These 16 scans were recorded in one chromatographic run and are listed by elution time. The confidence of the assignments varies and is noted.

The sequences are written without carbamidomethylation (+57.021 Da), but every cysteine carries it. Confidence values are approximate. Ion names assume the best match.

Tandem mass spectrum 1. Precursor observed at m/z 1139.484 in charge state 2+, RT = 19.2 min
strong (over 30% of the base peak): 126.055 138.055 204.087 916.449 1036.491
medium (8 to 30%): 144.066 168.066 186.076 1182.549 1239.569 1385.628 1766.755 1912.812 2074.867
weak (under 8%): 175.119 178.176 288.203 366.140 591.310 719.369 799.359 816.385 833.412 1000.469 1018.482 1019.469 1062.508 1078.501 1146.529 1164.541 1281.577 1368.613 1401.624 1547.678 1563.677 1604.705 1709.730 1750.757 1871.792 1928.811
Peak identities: 138.06 (HexNAc fragment oxonium); 144.07 (HexNAc fragment oxonium); 168.07 (HexNAc-2H2O oxonium); 175.12 (y1); 186.08 (HexNAc-H2O oxonium); 204.09 (HexNAc oxonium); 288.20 (y2); 366.14 (HexHexNAc oxonium); 591.31 (y5); 719.37 (y6); 833.41 (Y0); 1036.49 (Y1); 1182.55 (Y1+Fuc); 1239.57 (Y2); 1385.63 (Y2+Fuc); 1401.62 (Y3); 1563.68 (Y4)
Putative peptide: N(HexNAc4Hex3Fuc1)QSSELR
Posterior probability: 0.90
Taxon: Mus musculus

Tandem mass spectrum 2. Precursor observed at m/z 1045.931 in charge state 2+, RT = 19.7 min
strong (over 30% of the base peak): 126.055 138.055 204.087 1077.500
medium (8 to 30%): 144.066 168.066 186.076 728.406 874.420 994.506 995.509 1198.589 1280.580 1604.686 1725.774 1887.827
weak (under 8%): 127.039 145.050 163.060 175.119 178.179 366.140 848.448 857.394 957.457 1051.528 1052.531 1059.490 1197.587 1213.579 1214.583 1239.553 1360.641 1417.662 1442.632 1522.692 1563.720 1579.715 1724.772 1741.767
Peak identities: no ion series assigned
Putative peptide: no peptide assigned

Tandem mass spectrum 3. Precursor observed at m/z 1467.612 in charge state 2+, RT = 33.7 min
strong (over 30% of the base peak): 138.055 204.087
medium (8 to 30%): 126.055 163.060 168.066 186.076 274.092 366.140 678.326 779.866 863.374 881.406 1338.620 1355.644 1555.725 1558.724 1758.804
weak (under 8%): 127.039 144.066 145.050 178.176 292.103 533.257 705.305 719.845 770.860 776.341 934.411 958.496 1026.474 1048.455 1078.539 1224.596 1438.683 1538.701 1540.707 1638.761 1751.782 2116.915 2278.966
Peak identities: 138.06 (HexNAc fragment oxonium); 144.07 (HexNAc fragment oxonium); 168.07 (HexNAc-2H2O oxonium); 186.08 (HexNAc-H2O oxonium); 204.09 (HexNAc oxonium); 366.14 (HexHexNAc oxonium); 533.26 (y4); 678.33 (y13^2+); 705.31 (y6); 776.34 (y7); 863.37 (y8); 934.41 (y9); 1048.46 (y10); 1338.62 (y13-17); 1355.64 (y13); 1555.73 (Y0); 1758.80 (Y1)
Putative peptide: AEPPLNASAGDQEEK, glycosylated (about 1378 Da of glycan, composition uncertain)
Posterior probability: 0.90

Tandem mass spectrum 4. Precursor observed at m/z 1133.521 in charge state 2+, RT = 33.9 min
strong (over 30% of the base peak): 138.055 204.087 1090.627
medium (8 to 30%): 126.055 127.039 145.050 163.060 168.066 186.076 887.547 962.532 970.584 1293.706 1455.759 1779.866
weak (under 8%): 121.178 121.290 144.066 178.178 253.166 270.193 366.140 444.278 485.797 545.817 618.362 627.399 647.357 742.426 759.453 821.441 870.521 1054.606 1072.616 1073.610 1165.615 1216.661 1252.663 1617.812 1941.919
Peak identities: 138.06 (HexNAc fragment oxonium); 144.07 (HexNAc fragment oxonium); 168.07 (HexNAc-2H2O oxonium); 186.08 (HexNAc-H2O oxonium); 204.09 (HexNAc oxonium); 253.17 (b2-17); 270.19 (b2); 366.14 (HexHexNAc oxonium); 444.28 (Y0^2+); 545.82 (Y1^2+); 618.36 (y5); 627.40 (b5); 647.36 (Y2^2+); 887.55 (Y0); 1090.63 (Y1); 1293.71 (Y2); 1455.76 (Y3); 1617.81 (Y4); 1779.87 (Y5)
Putative peptide: LRPLFN(HexNAc2Hex6)K
Posterior probability: 0.90
Taxon: Mus musculus

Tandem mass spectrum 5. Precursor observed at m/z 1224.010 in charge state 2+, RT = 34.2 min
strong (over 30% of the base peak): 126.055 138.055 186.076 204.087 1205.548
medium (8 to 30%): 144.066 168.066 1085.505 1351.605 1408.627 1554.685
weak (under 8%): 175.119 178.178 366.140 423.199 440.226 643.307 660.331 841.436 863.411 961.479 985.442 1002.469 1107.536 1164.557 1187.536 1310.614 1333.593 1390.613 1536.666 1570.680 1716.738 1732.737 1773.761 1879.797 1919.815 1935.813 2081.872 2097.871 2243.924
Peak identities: no ion series assigned
Putative peptide: unidentified

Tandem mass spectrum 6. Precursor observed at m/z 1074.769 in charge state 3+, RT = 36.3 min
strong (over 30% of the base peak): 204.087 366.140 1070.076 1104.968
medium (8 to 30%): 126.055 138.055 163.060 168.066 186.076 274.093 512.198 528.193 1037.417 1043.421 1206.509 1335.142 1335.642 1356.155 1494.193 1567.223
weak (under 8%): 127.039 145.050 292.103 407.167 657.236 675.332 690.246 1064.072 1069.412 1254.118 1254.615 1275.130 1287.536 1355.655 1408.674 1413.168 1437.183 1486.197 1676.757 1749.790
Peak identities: no ion series assigned
Putative peptide: no confident match

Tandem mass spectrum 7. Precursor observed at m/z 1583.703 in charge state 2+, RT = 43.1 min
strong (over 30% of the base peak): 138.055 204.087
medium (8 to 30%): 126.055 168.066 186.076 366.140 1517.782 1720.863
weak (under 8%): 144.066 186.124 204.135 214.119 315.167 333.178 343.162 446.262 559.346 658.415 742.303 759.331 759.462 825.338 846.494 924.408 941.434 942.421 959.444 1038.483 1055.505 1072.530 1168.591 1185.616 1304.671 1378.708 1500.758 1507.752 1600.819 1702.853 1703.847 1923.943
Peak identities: no ion series assigned
Putative peptide: unknown

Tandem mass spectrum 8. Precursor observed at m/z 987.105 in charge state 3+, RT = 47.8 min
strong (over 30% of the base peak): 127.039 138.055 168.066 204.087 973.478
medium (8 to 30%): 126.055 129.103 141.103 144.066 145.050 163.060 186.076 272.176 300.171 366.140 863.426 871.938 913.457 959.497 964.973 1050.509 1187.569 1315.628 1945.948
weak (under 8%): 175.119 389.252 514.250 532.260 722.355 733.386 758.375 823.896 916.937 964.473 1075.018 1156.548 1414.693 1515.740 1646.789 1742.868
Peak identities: 138.06 (HexNAc fragment oxonium); 144.07 (HexNAc fragment oxonium); 168.07 (HexNAc-2H2O oxonium); 175.12 (y1); 186.08 (HexNAc-H2O oxonium); 204.09 (HexNAc oxonium); 272.18 (a2); 300.17 (b2); 366.14 (HexHexNAc oxonium); 389.25 (y3); 514.25 (b4-18); 532.26 (b4); 722.36 (y12^2+); 733.39 (y6); 871.94 (Y0^2+); 973.48 (Y1^2+); 1075.02 (Y2^2+); 1742.87 (Y0); 1945.95 (Y1)
Putative peptide: IWMTVQHN(HexNAc2Hex5)NTELTR
Posterior probability: 0.90
Taxon: Mus musculus

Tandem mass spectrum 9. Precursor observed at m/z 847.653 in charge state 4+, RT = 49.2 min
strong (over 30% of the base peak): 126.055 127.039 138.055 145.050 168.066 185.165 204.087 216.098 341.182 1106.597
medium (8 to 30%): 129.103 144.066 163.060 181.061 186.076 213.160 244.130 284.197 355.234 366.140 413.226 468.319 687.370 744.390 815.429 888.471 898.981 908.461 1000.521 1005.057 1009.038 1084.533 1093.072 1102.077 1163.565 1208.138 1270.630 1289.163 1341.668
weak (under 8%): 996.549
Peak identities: 138.06 (HexNAc fragment oxonium); 144.07 (HexNAc fragment oxonium); 168.07 (HexNAc-2H2O oxonium); 185.17 (a2); 186.08 (HexNAc-H2O oxonium); 204.09 (HexNAc oxonium); 213.16 (b2); 216.10 (NT internal); 284.20 (b3); 355.23 (VAIA internal); 366.14 (HexHexNAc oxonium); 413.23 (y3); 468.32 (b5); 898.98 (y16^2+); 1005.06 (Y0^2+); 1106.60 (Y1^2+); 1208.14 (Y2^2+); 1289.16 (Y3^2+)
Putative peptide: LVAIAVIDEKN(HexNAc2Hex6)TSLEHTR
Posterior probability: 0.90
Taxon: Mus musculus

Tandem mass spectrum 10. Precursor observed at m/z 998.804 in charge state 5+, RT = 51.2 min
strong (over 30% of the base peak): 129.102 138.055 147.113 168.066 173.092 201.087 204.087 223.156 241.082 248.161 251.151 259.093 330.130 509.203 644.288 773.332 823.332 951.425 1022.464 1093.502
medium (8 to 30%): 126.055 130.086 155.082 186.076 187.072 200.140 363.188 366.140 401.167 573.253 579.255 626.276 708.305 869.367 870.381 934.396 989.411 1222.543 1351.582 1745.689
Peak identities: no ion series assigned
Putative peptide: none found

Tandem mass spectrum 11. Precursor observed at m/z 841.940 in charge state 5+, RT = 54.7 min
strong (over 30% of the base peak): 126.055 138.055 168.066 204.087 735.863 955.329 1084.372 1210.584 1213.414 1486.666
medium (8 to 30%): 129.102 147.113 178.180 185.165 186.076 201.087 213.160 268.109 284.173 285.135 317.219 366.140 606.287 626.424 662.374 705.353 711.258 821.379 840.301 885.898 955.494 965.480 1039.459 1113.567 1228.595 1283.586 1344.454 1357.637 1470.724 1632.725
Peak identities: no ion series assigned
Putative peptide: no confident match

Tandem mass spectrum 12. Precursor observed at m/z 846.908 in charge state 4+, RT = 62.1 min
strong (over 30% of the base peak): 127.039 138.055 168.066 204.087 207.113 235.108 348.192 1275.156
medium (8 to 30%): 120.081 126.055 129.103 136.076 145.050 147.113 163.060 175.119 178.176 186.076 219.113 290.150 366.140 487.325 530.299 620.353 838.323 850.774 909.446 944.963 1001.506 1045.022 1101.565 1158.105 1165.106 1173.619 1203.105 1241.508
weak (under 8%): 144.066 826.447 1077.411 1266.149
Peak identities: 120.08 (imm(F)); 129.10 (y1-18); 138.06 (HexNAc fragment oxonium); 144.07 (HexNAc fragment oxonium); 147.11 (y1); 168.07 (HexNAc-2H2O oxonium); 186.08 (HexNAc-H2O oxonium); 204.09 (HexNAc oxonium); 207.11 (a2); 235.11 (b2); 348.19 (b3); 366.14 (HexHexNAc oxonium); 487.33 (y4); 530.30 (b5-18); 826.45 (y7); 1173.62 (Y0^2+); 1275.16 (Y1^2+)
Putative peptide: SFLLSLAALHDNHTHSDIQVK, glycosylated (about 1038 Da of glycan, composition uncertain)
Posterior probability: 0.90

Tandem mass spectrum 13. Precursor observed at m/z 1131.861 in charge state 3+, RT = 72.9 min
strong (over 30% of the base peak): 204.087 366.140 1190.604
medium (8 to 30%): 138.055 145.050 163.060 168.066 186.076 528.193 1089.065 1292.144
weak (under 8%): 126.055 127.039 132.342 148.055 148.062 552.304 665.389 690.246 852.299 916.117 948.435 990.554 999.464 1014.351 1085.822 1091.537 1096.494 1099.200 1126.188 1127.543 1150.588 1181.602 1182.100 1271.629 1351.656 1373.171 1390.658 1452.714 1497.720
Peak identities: 138.06 (HexNAc fragment oxonium); 168.07 (HexNAc-2H2O oxonium); 186.08 (HexNAc-H2O oxonium); 204.09 (HexNAc oxonium); 366.14 (HexHexNAc oxonium); 528.19 (Hex2HexNAc oxonium); 552.30 (y4); 665.39 (y5); 990.55 (y8); 1089.07 (Y0^2+); 1150.59 (y9); 1190.60 (Y1^2+); 1292.14 (Y2^2+); 1351.66 (y11); 1373.17 (Y3^2+); 1452.71 (y12)
Putative peptide: VVLGENLTSNCPEVIYEIK, glycosylated (about 1216 Da of glycan, composition uncertain)
Posterior probability: 0.90

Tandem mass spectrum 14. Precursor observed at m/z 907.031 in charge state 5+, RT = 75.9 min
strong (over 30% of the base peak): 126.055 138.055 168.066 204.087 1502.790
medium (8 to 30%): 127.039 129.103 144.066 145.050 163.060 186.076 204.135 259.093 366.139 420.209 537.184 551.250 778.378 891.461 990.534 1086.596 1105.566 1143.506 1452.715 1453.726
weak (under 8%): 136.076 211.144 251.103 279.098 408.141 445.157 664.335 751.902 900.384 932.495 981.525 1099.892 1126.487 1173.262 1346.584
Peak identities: 129.10 (y1-18); 138.06 (HexNAc fragment oxonium); 144.07 (HexNAc fragment oxonium); 168.07 (HexNAc-2H2O oxonium); 186.08 (HexNAc-H2O oxonium); 204.09 (HexNAc oxonium); 204.14 (y2); 211.14 (PL internal); 366.14 (HexHexNAc oxonium); 420.21 (y4); 551.25 (y5); 664.34 (y6); 751.90 (y15^2+); 778.38 (y7); 891.46 (y8); 900.38 (b8); 981.53 (y19^2+); 990.53 (y9); 1086.60 (y21^2+); 1105.57 (Y0^3+); 1126.49 (b10-17); 1143.51 (b10); 1173.26 (Y1^3+); 1452.72 (b13); 1453.73 (b13 13C); 1502.79 (y15)
Putative peptide: N(HexNAc2Hex5)GTHFDIDKDPLVTMKPGSGTLVINIMSEGK
Posterior probability: 0.90
Taxon: Mus musculus

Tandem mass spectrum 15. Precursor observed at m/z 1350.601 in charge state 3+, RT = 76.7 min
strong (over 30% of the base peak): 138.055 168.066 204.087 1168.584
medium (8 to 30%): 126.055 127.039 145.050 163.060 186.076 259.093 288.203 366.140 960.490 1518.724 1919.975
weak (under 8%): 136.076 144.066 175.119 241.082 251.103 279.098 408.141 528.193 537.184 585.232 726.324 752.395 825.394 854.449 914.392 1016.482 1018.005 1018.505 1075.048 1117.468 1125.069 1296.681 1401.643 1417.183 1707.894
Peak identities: 136.08 (imm(Y)); 138.06 (HexNAc fragment oxonium); 144.07 (HexNAc fragment oxonium); 168.07 (HexNAc-2H2O oxonium); 175.12 (y1); 186.08 (HexNAc-H2O oxonium); 204.09 (HexNAc oxonium); 251.10 (b2); 288.20 (y2); 366.14 (HexHexNAc oxonium); 528.19 (Hex2HexNAc oxonium); 585.23 (b5); 726.32 (y5); 825.39 (y6); 854.45 (y15^2+); 914.39 (b8); 960.49 (y17^2+); 1018.01 (y18^2+); 1018.51 (y18^2+ 13C); 1125.07 (y20^2+); 1168.58 (y9); 1296.68 (y10); 1417.18 (Y0^2+); 1518.72 (Y1^2+); 1707.89 (y15); 1919.98 (y17)
Putative peptide: YSGN(HexNAc2Hex5)YTIDPDGSGPLKPFVVYCDIR
Posterior probability: 0.90
Taxon: Mus musculus

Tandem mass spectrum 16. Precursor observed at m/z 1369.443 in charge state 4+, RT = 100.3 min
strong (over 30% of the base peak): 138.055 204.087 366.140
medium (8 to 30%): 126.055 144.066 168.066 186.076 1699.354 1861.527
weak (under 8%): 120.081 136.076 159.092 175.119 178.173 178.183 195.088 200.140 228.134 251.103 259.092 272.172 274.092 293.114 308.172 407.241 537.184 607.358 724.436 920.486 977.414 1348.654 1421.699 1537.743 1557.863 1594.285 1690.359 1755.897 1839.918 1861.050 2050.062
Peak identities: no ion series assigned
Putative peptide: not identified

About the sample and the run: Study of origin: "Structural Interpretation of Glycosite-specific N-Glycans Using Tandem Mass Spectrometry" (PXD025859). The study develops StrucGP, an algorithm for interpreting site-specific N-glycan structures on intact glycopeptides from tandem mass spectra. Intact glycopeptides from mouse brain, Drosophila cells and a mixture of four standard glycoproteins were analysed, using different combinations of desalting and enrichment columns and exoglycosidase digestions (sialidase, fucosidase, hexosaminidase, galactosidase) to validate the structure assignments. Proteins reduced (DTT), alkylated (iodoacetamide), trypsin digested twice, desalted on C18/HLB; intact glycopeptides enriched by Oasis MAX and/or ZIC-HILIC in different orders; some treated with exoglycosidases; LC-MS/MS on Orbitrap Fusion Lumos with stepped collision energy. The sample: organism: Mus musculus; material: brain; treatment: untreated; extract: MAX glycopeptide enrichment. Protease: trypsin. Instrument = Orbitrap Fusion Lumos; fragmentation = HCD.